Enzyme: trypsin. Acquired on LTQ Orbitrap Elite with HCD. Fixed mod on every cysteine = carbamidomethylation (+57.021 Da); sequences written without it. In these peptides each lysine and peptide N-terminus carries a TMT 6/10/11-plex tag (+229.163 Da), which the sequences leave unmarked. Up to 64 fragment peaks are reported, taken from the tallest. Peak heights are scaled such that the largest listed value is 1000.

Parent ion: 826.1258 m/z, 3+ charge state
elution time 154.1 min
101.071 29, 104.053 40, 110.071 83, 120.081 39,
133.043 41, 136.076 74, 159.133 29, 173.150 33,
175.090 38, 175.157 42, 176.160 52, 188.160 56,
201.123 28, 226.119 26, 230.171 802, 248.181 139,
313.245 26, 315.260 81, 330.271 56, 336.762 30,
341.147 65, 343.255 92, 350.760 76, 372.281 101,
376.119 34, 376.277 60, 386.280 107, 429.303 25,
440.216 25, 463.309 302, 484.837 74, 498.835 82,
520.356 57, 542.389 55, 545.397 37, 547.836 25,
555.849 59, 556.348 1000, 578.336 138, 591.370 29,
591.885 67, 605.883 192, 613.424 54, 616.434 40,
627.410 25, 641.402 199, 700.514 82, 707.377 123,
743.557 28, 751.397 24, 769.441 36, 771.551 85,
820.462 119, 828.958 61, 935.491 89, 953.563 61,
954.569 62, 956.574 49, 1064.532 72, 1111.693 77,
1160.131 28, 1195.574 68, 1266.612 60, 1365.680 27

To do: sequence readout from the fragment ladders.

The precursor appears at m/z 826.1258 with charge 3+; its neutral mass is 2475.356 Da.

For the y series, read from the C-terminus and start from water plus a proton (19.018):
y2 463.309: +444.291 = a gap (could be K(+229.16) + S, in either order)
y3 578.336: +115.027 = D
y4 707.377: +129.041 = E
y5 820.462: +113.085 = L/I
y6 935.491: +115.029 = D
y7 1064.532: +129.041 = E
y8 1195.574: +131.042 = M
y9 1266.612: +71.038 = A
y10 1365.680: +99.068 = V
Going from the last y ion to the whole peptide (MH+): 1110.68 = an unresolved gap

Starting from a proton (1.007), the b series reads from the N-terminus:
b1 343.255: +342.248 = L/I with the terminal +229.16
b2 700.514: +357.259 = K(+229.16)
b3 771.551: +71.037 = A
b? 1111.693: +340.142 = an unresolved gap

The steps fix LKA(340.142 Da)VAMEDLED(444.291 Da), where a mass stands for residues that they leave open. Any L could be I.

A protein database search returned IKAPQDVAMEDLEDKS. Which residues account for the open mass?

The gap of 340.142 is PQD, calculated 340.138.
The gap of 444.291 is K(tmt)S, calculated 444.290.
Calculated mass 2475.350 Da; observed 2475.356 Da.

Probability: 99%
Matched peaks: 556.348 = b6++; 230.171 = whole tag; 463.309 = y2; 641.402 = b8++; 605.883 = b7++; 578.336 = y3; 707.377 = y4; 820.462 = y5; 386.280 = b3++; 343.255 = b1; 935.491 = y6; 771.551 = b3; 700.514 = b2; 498.835 = b5++; 315.260 = a1; 1111.693 = b6; 350.760 = b2++; 1064.532 = y7; 1195.574 = y8; 341.147 = int PQD; 828.958 = b11++; 1266.612 = y9; 104.053 = imm M; 376.119 = int MED; 101.071 = imm Q; 743.557 = a3; 1365.680 = y10; 226.119 = int PQ; 547.836 = b6-NH3++; 429.303 = int KA; 440.216 = int PQDV